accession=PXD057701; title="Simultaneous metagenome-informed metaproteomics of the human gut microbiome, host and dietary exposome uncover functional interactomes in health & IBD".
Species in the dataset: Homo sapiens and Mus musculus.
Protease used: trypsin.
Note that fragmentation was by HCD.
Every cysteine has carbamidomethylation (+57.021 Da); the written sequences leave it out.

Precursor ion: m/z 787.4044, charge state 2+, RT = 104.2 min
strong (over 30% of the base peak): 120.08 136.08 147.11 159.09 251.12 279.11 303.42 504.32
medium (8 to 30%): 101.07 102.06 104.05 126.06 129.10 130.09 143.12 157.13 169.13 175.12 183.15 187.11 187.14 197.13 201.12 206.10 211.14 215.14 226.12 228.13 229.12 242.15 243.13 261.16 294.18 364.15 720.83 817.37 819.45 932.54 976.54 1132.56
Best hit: MFESFIESVPLFK, 99%
Mods: none | Chemical formula: C76H112N14O20S | Calculated mass: 1572.7898 Da | Share of listed intensity explained: 61% | Backbone bonds with an ion: 6 of 12 | From protein: cAMP-dependent protein kinase type II-alpha regulatory subunit (Prkar2a, P12367) | Protein positions: 248-260 | Species: Mus musculus | Neutral mass: 1572.794 Da
Fragment matches:
m/z 147.11: y1
m/z 294.18: y2
m/z 504.32: y4
m/z 819.45: y7
m/z 932.54: y8
m/z 279.11: b2
m/z 129.10: y1-H2O
m/z 130.09: y1-NH3
m/z 251.12: a2
m/z 169.13: int. VP-CO
m/z 183.15: int. PL-CO
m/z 187.11: int. SV
m/z 197.13: int. VP
m/z 211.14: int. PL
m/z 215.14: int. IE-CO
m/z 243.13: int. IE
m/z 261.16: int. FI
m/z 364.15: int. FES
m/z 102.06: imm(E)
m/z 104.05: imm(M)
m/z 120.08: imm(F)